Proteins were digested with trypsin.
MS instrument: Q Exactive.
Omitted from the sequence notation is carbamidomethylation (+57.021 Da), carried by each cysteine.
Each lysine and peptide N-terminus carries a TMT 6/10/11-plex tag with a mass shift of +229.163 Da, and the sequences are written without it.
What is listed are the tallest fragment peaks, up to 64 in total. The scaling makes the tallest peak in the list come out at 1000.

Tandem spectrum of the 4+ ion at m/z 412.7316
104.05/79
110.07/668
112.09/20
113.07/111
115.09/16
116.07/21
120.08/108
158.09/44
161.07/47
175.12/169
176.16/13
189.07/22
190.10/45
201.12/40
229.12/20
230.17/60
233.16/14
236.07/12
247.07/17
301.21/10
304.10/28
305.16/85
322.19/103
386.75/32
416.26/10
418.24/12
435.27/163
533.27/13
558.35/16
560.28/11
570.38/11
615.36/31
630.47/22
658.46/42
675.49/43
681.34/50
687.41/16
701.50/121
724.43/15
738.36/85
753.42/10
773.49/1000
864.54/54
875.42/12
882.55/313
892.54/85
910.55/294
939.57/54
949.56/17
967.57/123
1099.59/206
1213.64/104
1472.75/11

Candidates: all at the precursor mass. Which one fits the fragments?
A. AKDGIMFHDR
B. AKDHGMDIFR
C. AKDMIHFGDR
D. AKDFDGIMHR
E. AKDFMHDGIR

Option B. The b and y ion matches total 5 for A, 12 for B, 5 for C, 5 for D and 5 for E.

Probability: 99%
Labelled peaks: 104.05 is imm(M), 110.07 is imm(H), 112.09 is imm(R-NH3), 120.08 is imm(F), 158.09 is y1-NH3, 161.07 is int(GM-CO), 175.12 is y1, 189.07 is int(GM), 201.12 is int(DI-CO), 229.12 is int(DI), 230.17 is tag ion, 247.07 is int(MD), 301.21 is b1, 304.10 is int(GMD), 305.16 is y2-NH3, 322.19 is y2, 418.24 is y3-NH3, 435.27 is y3, 533.27 is y4-NH3, 630.47 is a2, 658.46 is b2, 681.34 is y5, 738.36 is y6, 773.49 is b3, 875.42 is y7, 882.55 is a4, 892.54 is b4-H2O, 910.55 is b4, 939.57 is a5, 949.56 is b5-H2O, 967.57 is b5, 1213.64 is b7